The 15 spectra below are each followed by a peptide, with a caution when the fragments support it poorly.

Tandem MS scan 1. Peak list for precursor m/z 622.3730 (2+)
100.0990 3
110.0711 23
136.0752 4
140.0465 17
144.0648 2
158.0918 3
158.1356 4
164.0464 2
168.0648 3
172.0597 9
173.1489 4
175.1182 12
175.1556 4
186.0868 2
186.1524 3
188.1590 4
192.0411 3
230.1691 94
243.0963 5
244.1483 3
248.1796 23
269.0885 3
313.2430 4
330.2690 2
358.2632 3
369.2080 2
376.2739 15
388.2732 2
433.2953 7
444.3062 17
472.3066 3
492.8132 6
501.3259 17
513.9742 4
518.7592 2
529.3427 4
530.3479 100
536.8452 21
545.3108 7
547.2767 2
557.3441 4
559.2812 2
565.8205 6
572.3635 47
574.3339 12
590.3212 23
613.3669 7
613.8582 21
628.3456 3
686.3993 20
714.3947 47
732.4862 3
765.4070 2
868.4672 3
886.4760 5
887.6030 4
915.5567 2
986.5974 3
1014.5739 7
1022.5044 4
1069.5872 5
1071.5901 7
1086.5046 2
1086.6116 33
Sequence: unassigned

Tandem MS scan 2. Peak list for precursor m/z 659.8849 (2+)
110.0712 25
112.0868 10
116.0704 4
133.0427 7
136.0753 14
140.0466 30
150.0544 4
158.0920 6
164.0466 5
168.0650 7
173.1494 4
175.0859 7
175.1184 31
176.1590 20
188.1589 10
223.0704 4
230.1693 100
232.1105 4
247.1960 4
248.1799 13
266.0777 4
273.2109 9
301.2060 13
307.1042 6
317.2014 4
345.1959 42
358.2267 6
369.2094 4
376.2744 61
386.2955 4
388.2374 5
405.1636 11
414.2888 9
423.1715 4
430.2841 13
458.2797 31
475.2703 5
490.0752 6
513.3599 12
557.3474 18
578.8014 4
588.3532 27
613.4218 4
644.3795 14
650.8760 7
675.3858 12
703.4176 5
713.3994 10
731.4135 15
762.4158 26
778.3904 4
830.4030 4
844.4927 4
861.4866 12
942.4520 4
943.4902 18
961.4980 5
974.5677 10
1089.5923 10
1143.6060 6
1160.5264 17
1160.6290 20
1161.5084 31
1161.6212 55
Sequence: (+229.16)-DIVSSPDK(+229.16) (0.95)
Fragment annotation: 376.2744: y1, 588.3532: y3, 675.3858: y4, 762.4158: y5, 861.4866: y6, 974.5677: y7, 345.1959: b1, 458.2797: b2, 557.3474: b3, 644.3795: b4, 731.4135: b5, 943.4902: b7, 713.3994: b5-H2O, 317.2014: a1, 430.2841: a2, 703.4176: a5, 650.8760: precursor-H2O++, 230.1693: intact tag

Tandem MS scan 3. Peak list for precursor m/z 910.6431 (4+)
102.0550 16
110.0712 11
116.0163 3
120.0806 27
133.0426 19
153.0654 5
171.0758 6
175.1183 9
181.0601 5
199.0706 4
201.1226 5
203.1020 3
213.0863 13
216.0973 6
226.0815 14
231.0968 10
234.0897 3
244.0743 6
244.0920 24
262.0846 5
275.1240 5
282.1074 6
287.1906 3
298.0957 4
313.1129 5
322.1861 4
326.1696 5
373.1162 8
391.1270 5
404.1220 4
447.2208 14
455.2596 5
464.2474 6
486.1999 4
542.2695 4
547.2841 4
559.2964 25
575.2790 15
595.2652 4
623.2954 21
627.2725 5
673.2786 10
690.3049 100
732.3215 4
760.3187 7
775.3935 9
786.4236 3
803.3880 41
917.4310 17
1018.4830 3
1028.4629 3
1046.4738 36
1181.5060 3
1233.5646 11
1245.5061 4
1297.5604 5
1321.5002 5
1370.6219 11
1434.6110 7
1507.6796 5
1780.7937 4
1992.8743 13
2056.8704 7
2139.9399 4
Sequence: unassigned

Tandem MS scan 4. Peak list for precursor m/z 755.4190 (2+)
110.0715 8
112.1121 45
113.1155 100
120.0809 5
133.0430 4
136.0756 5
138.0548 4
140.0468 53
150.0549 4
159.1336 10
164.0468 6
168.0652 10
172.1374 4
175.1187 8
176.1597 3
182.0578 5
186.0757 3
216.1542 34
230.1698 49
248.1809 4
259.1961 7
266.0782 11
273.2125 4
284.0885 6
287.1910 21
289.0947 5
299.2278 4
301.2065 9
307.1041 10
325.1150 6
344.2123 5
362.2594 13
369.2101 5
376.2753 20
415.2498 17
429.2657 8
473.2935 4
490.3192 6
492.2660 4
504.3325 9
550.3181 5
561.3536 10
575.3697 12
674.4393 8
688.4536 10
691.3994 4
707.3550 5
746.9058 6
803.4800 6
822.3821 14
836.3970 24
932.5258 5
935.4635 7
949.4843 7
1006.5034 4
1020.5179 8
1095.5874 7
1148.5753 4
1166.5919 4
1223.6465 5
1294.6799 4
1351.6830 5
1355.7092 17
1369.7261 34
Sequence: unassigned

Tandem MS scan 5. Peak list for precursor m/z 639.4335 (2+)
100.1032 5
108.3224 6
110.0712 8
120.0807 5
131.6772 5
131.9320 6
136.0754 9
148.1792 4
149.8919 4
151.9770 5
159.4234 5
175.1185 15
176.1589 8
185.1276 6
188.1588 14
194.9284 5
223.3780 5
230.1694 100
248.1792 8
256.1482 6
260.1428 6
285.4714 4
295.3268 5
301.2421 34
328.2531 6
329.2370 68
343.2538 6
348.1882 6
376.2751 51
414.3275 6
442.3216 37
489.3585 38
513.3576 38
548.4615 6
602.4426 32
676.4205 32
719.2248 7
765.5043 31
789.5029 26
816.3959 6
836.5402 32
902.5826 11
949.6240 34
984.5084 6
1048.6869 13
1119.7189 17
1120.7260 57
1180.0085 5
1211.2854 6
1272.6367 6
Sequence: (+229.16)-VIAYILK(+229.16) (0.80); alternatively (+229.16)-VLAYLIK(+229.16) (0.10)
Fragment annotation (best match): 376.2751: y1, 489.3585: y2, 602.4426: y3, 765.5043: y4, 836.5402: y5, 949.6240: y6, 329.2370: b1, 442.3216: b2, 513.3576: b3, 676.4205: b4, 789.5029: b5, 902.5826: b6, 301.2421: a1, 414.3275: a2, 185.1276: IA internal, 348.1882: IAY internal, 136.0754: imm. Y, 230.1694: intact tag

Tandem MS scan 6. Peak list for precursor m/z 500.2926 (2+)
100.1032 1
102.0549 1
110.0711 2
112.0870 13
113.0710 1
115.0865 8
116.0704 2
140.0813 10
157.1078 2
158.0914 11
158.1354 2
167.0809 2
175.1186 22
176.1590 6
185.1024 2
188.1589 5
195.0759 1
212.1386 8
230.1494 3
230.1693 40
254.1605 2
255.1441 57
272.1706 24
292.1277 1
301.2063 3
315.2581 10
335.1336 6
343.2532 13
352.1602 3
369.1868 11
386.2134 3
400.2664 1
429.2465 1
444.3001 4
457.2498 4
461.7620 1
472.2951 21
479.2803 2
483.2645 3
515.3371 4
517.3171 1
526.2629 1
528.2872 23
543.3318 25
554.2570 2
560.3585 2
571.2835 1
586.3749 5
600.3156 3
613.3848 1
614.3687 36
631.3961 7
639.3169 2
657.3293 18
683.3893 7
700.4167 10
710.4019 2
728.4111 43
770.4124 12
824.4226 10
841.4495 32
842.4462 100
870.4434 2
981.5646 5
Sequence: (+229.16)-SSLPNPR (0.75)
Fragment annotation: 175.1186: y1, 272.1706: y2, 386.2134: y3, 483.2645: y4, 517.3171: b3, 614.3687: b4, 728.4111: b5, 157.1078: y1-H2O, 158.0914: y1-NH3, 254.1605: y2-H2O, 255.1441: y2-NH3, 369.1868: y3-NH3, 710.4019: b5-H2O, 586.3749: a4, 700.4167: a5, 112.0870: imm. R-NH3, 230.1693: intact tag

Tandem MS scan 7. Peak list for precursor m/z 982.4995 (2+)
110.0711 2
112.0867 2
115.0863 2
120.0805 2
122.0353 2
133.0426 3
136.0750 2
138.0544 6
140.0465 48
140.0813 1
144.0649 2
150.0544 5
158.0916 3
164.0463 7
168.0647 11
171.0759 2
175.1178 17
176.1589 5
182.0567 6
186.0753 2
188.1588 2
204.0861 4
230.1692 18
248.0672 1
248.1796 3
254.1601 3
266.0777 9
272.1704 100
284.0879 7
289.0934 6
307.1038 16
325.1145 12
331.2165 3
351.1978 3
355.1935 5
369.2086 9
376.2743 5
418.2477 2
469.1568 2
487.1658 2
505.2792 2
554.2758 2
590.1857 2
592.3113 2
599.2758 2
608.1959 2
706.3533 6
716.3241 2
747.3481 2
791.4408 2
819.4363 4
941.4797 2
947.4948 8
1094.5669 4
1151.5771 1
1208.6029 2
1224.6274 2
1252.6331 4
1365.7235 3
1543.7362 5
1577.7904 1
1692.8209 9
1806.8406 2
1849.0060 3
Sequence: (+229.16)-TSSSNLQFGTLPDDPR (0.99)
Fragment annotation: 175.1178: y1, 272.1704: y2, 599.2758: y5, 331.2165: b1, 418.2477: b2, 505.2792: b3, 592.3113: b4, 706.3533: b5, 819.4363: b6, 947.4948: b7, 1094.5669: b8, 1151.5771: b9, 1252.6331: b10, 1365.7235: b11, 1577.7904: b13, 1692.8209: b14, 158.0916: y1-NH3, 254.1601: y2-H2O, 791.4408: a6, 369.2086: GTLP internal, 112.0867: imm. R-NH3, 120.0805: imm. F, 230.1692: intact tag

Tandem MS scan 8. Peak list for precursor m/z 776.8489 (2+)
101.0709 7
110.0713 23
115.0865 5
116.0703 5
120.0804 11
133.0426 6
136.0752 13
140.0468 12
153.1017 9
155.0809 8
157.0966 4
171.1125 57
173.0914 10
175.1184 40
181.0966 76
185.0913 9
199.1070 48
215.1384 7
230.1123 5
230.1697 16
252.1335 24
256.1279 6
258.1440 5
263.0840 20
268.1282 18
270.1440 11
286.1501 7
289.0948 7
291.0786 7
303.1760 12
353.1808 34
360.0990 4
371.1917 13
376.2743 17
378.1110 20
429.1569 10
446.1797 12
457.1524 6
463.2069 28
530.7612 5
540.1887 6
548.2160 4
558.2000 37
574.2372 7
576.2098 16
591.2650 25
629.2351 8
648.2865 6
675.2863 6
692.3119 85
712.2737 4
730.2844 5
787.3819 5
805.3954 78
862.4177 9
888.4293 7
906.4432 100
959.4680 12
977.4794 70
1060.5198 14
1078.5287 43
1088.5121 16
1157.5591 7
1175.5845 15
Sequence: unassigned

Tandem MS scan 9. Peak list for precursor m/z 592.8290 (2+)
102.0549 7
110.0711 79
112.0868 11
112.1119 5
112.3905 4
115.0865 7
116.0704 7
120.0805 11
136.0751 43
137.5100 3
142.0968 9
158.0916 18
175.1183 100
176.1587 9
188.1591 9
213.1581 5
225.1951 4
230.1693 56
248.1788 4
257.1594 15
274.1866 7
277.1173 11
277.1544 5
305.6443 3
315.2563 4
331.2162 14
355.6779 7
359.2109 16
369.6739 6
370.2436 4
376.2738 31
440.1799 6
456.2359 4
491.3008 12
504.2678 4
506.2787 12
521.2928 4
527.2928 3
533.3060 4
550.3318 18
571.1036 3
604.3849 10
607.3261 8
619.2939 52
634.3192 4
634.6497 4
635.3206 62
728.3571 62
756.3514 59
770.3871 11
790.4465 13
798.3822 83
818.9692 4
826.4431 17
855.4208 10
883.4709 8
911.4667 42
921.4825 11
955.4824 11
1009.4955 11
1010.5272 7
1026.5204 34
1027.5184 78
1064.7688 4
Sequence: (+229.16)-EFEYLVR (0.90)
Fragment annotation: 175.1183: y1, 274.1866: y2, 550.3318: y4, 826.4431: y6, 359.2109: b1, 506.2787: b2, 635.3206: b3, 798.3822: b4, 911.4667: b5, 1010.5272: b6, 158.0916: y1-NH3, 257.1594: y2-NH3, 370.2436: y3-NH3, 533.3060: y4-NH3, 331.2162: a1, 607.3261: a3, 770.3871: a4, 883.4709: a5, 213.1581: LV internal, 277.1173: FE internal, 277.1544: YL internal, 440.1799: FEY internal, 102.0549: imm. E, 112.0868: imm. R-NH3, 120.0805: imm. F, 136.0751: imm. Y, 230.1693: intact tag

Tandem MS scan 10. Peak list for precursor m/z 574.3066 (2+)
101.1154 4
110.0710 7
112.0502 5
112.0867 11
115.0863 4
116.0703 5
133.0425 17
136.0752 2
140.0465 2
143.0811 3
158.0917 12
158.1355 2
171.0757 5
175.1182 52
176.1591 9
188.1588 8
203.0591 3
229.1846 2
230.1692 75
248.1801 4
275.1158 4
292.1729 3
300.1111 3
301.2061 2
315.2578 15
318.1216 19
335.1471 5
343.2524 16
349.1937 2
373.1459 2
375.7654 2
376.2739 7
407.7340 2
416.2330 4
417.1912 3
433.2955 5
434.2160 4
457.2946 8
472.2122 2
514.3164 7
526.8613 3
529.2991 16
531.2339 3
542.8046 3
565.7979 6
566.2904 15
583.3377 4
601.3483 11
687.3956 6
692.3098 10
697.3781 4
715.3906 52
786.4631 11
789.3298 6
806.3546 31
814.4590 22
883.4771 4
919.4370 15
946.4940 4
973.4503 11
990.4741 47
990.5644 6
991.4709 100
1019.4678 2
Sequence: not identified

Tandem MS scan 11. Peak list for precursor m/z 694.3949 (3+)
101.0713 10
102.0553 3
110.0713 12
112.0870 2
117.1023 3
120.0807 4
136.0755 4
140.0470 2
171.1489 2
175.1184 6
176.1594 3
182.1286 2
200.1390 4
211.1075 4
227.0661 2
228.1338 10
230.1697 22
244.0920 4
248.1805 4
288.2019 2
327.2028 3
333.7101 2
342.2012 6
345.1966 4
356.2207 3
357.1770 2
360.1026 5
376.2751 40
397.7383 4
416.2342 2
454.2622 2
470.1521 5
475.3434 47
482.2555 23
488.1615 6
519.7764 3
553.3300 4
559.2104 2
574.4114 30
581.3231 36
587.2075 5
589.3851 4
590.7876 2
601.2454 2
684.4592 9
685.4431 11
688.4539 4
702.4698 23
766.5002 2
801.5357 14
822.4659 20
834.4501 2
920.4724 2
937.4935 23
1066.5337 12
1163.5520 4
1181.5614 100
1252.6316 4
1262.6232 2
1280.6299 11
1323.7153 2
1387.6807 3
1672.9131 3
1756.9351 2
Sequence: (+229.16)-DHVLQDEDVVQVVK(+229.16) (0.99)
Fragment annotation: 376.2751: y1, 475.3434: y2, 574.4114: y3, 702.4698: y4, 801.5357: y5, 345.1966: b1, 482.2555: b2, 581.3231: b3, 822.4659: b5, 937.4935: b6, 1066.5337: b7, 1181.5614: b8, 1280.6299: b9, 684.4592: y4-H2O, 685.4431: y4-NH3, 920.4724: b6-NH3, 1163.5520: b8-H2O, 1262.6232: b9-H2O, 454.2622: a2, 553.3300: a3, 1252.6316: a9, 200.1390: VQ-CO internal, 228.1338: VQ internal, 244.0920: QD internal, 327.2028: VVQ internal, 357.1770: LQD internal, 360.1026: DED internal, 488.1615: QDED internal, 101.0713: imm. Q, 102.0553: imm. E, 110.0713: imm. H, 230.1697: intact tag

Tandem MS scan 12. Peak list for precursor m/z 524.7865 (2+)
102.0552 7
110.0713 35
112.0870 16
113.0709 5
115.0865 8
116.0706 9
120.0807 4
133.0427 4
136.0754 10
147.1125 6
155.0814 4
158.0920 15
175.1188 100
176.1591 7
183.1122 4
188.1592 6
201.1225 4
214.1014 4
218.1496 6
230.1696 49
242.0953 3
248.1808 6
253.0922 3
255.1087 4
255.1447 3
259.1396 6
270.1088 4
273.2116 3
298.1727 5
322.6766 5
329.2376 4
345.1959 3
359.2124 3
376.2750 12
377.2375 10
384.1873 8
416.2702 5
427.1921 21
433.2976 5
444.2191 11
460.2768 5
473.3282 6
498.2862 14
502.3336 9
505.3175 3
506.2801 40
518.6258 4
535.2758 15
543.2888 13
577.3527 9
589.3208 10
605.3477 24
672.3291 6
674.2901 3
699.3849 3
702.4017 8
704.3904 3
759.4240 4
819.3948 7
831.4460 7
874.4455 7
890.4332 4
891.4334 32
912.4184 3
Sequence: (+229.16)-FEVPGDR (0.90)
Fragment annotation: 175.1188: y1, 444.2191: y4, 543.2888: y5, 672.3291: y6, 377.2375: b1, 506.2801: b2, 605.3477: b3, 702.4017: b4, 759.4240: b5, 874.4455: b6, 158.0920: y1-NH3, 427.1921: y4-NH3, 214.1014: y4-NH3++, 577.3527: a3, 155.0814: PG internal, 270.1088: PGD internal, 102.0552: imm. E, 112.0870: imm. R-NH3, 120.0807: imm. F, 230.1696: intact tag

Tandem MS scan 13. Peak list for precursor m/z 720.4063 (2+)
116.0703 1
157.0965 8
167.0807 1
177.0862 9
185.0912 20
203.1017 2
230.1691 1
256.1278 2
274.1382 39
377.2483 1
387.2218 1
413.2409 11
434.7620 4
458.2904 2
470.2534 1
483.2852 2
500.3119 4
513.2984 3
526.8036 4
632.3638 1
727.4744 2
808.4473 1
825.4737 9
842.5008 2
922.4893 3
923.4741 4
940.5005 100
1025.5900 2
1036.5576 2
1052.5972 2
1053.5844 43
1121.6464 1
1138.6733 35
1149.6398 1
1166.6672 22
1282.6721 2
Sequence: (+229.16)-NRPIDDLIPSA (0.95)
Fragment annotation: 177.0862: y2, 274.1382: y3, 387.2218: y4, 500.3119: b2, 825.4737: b5, 413.2409: b5++, 940.5005: b6, 1053.5844: b7, 1166.6672: b8, 632.3638: b9++, 256.1278: y3-H2O, 483.2852: b2-NH3, 808.4473: b5-NH3, 922.4893: b6-H2O, 923.4741: b6-NH3, 1036.5576: b7-NH3, 1149.6398: b8-NH3, 1025.5900: a7, 1138.6733: a8, 157.0965: PS-CO internal, 167.0807: PS-H2O internal, 185.0912: PS internal, 230.1691: intact tag

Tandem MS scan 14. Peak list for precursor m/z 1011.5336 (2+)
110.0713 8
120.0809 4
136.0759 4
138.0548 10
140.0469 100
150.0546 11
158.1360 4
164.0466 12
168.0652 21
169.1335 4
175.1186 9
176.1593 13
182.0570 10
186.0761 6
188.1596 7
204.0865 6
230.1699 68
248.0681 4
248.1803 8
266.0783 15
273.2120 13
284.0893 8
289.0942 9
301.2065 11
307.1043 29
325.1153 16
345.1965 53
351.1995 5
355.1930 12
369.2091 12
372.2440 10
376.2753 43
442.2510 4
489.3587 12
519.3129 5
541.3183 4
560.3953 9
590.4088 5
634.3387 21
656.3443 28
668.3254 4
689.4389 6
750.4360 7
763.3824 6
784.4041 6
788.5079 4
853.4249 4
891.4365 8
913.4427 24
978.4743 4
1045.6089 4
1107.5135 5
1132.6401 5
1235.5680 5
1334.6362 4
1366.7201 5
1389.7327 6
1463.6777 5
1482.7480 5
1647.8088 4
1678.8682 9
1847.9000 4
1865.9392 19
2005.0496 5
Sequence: (+229.16)-DPVDQEVPYC(+57.02)TLK(+229.16) (0.98)
Fragment annotation: 376.2753: y1, 489.3587: y2, 590.4088: y3, 750.4360: y4, 1366.7201: y9, 345.1965: b1, 442.2510: b2, 541.3183: b3, 656.3443: b4, 784.4041: b5, 913.4427: b6, 668.3254: PVDQEV internal, 136.0759: imm. Y, 230.1699: intact tag

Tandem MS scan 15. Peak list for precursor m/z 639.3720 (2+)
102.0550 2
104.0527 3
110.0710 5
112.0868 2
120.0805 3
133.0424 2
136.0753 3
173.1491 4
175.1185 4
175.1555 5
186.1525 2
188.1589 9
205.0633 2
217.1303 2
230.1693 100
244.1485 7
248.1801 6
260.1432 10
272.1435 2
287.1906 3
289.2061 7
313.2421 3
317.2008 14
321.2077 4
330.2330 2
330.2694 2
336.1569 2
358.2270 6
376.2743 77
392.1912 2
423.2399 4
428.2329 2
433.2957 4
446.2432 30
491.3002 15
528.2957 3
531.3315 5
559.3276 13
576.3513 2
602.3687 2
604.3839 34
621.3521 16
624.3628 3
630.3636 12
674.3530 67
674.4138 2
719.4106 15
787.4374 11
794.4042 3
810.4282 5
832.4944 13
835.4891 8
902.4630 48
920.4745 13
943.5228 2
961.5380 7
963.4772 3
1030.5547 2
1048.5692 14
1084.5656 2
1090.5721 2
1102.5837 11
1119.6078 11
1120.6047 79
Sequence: (+229.16)-SELDIDK(+229.16) (0.90)
Fragment annotation: 376.2743: y1, 491.3002: y2, 604.3839: y3, 719.4106: y4, 832.4944: y5, 961.5380: y6, 317.2008: b1, 446.2432: b2, 559.3276: b3, 674.3530: b4, 787.4374: b5, 902.4630: b6, 943.5228: y6-H2O, 428.2329: b2-H2O, 289.2061: a1, 531.3315: a3, 630.3636: precursor-H2O++, 102.0550: imm. E, 230.1693: intact tag

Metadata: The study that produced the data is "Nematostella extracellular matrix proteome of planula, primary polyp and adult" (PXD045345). This sample is of Nematostella vectensis origin. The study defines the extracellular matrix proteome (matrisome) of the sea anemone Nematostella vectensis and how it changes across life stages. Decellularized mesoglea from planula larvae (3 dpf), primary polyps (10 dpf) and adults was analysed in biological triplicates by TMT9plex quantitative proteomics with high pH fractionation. Proteins were digested with trypsin. The instrument in this experiment was Q Exactive.